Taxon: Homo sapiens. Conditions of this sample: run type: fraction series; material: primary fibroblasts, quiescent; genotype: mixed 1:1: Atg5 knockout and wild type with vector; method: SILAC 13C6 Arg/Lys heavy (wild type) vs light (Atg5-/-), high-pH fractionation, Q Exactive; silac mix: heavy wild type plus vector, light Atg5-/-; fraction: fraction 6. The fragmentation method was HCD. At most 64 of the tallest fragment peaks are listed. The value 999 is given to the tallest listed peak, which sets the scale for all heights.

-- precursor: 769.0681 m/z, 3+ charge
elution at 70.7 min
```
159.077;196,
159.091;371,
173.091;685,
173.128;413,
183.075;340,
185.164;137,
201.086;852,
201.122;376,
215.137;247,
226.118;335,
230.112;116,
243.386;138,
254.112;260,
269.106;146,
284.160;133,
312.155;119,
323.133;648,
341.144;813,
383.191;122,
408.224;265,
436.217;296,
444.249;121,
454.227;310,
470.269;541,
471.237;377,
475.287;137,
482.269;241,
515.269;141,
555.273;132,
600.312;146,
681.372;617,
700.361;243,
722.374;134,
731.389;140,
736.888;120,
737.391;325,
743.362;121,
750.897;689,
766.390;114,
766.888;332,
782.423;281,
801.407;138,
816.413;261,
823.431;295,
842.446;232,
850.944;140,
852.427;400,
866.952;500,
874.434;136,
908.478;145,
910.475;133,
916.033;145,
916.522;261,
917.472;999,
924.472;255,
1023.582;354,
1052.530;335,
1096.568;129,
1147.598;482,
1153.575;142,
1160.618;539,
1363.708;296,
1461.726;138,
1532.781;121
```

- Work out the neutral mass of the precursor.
  The neutral mass is 2304.182 Da, from (m/z − 1.00728) × 3.

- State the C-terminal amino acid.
  Leucine or isoleucine, symbol L/I.

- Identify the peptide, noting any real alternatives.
  EAASLTSLADSVHLQTPLHMAI
Confidence: 0.99
Runners-up: none found

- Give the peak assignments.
  y17++ 917.47
b2+ 201.09
b4-H2O+ 341.14
a2+ 173.09
y6+ 681.37
y10+ 1160.62
y16++ 866.95
internal-SL-CO 173.13
b17-H2O++ 852.43
y4+ 471.24
internal-SL 201.12
y9+ 1023.58
b2-H2O+ 183.08
y14++ 766.89
b5-H2O+ 454.23
y15++ 823.43
y7+ 782.42
b3-H2O+ 254.11
internal-LT 215.14
internal-AS 159.08
internal-HM 269.11
y17-H2O++ 908.48
y13++ 731.39
y13+ 1461.73
y13-H2O++ 722.37
y8+ 910.48
b6-H2O+ 555.27
y14+ 1532.78
internal-QT 230.11

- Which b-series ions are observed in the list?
  b2.

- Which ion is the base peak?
  The ion y17++ accounts for m/z 917.472: the last 17 residues (TSLADSVHLQTPLHMAI), charge 2+.